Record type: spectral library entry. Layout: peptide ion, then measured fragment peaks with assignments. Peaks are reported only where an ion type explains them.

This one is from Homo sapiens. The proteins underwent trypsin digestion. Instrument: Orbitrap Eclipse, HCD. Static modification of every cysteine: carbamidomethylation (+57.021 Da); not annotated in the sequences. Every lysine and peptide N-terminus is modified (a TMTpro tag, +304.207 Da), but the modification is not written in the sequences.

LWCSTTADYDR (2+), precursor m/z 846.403
- 136.075 : 11 imm. Y
- 158.092 : 7 y1-NH3
- 159.091 : 6 imm. W
- 175.118 : 80 y1
- 251.101 : 6 int DY-CO
- 273.118 : 11 y2-NH3
- 279.097 : 5 int DY
- 288.118 : 4 int TAD
- 290.145 : 4 y2
- 305.213 : 36 intact tag
- 347.115 : 8 int WC
- 390.302 : 39 a1
- 418.297 : 68 b1
- 436.181 : 10 y3-NH3
- 453.207 : 100 y3
- 551.208 : 4 y4-NH3
- 568.233 : 10 y4
- 576.380 : 5 a2
- 604.374 : 12 b2
- 639.272 : 9 y5
- 740.318 : 8 y6
- 764.404 : 9 b3
- 841.363 : 6 y7
- 851.437 : 9 b4
- 928.397 : 19 y8
- 952.481 : 6 b5
- 1035.519 : 4 b6-H2O
- 1053.531 : 4 b6
- 1088.425 : 17 y9
- 1239.592 : 16 b8
- 1256.489 : 5 y10-H2O
- 1274.502 : 44 y10
How sure: very strong

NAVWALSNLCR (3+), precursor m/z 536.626
- 159.091 : 74 imm. W
- 175.118 : 16 y1
- 202.081 : 4 int SN
- 230.128 : 6 int WA-CO
- 258.123 : 5 int WA
- 305.214 : 7 intact tag
- 315.165 : 6 int LSN
- 318.122 : 12 y2-NH3
- 335.149 : 9 y2
- 419.256 : 40 b1
- 448.232 : 9 y3
- 462.298 : 16 a2
- 490.293 : 100 b2
- 545.249 : 4 y4-NH3
- 561.366 : 15 a3
- 562.275 : 17 y4
- 589.361 : 100 b3
- 649.307 : 62 y5
- 762.390 : 48 y6
- 775.440 : 14 b4
- 833.427 : 41 y7
- 846.476 : 15 b5
- 1019.505 : 28 y8
How sure: very strong

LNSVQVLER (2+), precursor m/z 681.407
- 158.092 : 12 y1-NH3
- 175.119 : 100 y1
- 287.135 : 14 y2-NH3
- 304.161 : 8 y2
- 305.214 : 35 intact tag
- 315.166 : 8 int SVQ
- 390.304 : 34 a1
- 400.219 : 11 y3-NH3
- 417.246 : 18 y3
- 418.299 : 57 b1
- 429.210 : 9 int NSVQ
- 516.315 : 17 y4
- 532.342 : 18 b2
- 601.363 : 14 b3-H2O
- 619.374 : 48 b3
- 627.348 : 9 y5-NH3
- 644.373 : 13 y5
- 672.895 : 8 parent-NH3²⁺
- 690.448 : 11 a4
- 718.443 : 44 b4
- 743.442 : 12 y6
- 830.474 : 22 y7
- 846.501 : 62 b5
- 927.489 : 15 y8-NH3
- 944.514 : 39 y8
- 945.569 : 23 b6
- 1058.652 : 8 b7
How sure: very strong